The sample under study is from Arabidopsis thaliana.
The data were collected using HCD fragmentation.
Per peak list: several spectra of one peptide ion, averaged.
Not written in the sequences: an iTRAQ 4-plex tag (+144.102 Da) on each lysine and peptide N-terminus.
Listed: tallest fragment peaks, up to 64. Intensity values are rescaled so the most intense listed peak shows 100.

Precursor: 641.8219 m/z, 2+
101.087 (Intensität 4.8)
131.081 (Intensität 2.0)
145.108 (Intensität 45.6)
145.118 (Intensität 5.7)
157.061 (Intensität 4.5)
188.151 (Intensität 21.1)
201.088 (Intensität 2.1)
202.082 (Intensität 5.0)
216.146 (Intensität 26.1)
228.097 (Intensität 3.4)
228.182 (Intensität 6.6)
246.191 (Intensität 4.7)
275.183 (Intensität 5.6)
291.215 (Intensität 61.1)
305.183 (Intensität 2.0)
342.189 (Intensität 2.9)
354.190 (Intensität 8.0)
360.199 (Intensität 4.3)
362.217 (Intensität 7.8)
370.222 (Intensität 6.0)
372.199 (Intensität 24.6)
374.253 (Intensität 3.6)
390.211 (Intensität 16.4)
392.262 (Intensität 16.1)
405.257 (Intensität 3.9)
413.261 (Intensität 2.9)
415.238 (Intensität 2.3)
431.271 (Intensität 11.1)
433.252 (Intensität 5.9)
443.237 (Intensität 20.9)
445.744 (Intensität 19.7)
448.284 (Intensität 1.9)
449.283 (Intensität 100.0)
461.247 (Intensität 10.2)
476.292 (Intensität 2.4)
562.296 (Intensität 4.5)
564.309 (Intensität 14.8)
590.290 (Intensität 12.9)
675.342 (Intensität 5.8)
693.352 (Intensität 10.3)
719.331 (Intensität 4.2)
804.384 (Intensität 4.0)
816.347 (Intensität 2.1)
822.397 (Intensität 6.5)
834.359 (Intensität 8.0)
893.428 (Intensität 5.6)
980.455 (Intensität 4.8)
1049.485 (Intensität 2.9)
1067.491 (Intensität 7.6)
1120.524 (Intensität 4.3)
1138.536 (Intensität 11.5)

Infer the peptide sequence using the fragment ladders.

From precursor m/z 641.8219 and charge 2+, the neutral mass comes to 1281.629 Da.

y ions read from the C-terminal end; the starting point is water plus a proton (19.018):
y1 291.215: +272.197 = K(+144.10)
y2 392.262: +101.047 = T
y3 449.283: +57.021 = G
y4 564.309: +115.026 = D
y5 693.352: +129.043 = E
y6 822.397: +129.045 = E
y7 893.428: +71.031 = A
y8 980.455: +87.027 = S
y9 1067.491: +87.036 = S
Interval from the last y ion to the full peptide (MH+): 215.15 = A with the terminal +144.10

Reading from the N-terminal end, the b series starts at a proton (1.007):
b1 216.146: +215.139 = A with the terminal +144.10
b3 390.211: +174.065 = possibly A + C, or S + S
b4 461.247: +71.036 = A
b5 590.290: +129.043 = E
b6 719.331: +129.041 = E
b7 834.359: +115.028 = D
Gap between the last b ion and the whole peptide (MH+, less water): 430.27 = an open gap

Assigned peptide ASSAEEDGTK, theoretical mass 1281.629 Da.

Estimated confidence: confident
Fragment assignments: 145.11: cleaved tag | 188.15: a1 | 201.09: AE internal | 216.15: b1 | 275.18: a2 | 291.22: y1 | 362.22: a3 | 372.20: b3-H2O | 374.25: y2-H2O | 390.21: b3 | 392.26: y2 | 431.27: y3-H2O | 433.25: a4 | 443.24: b4-H2O | 449.28: y3 | 461.25: b4 | 562.30: a5 | 564.31: y4 | 590.29: b5 | 675.34: y5-H2O | 693.35: y5 | 719.33: b6 | 804.38: y6-H2O | 816.35: b7-H2O | 822.40: y6 | 834.36: b7 | 893.43: y7 | 980.46: y8 | 1049.49: y9-H2O | 1067.49: y9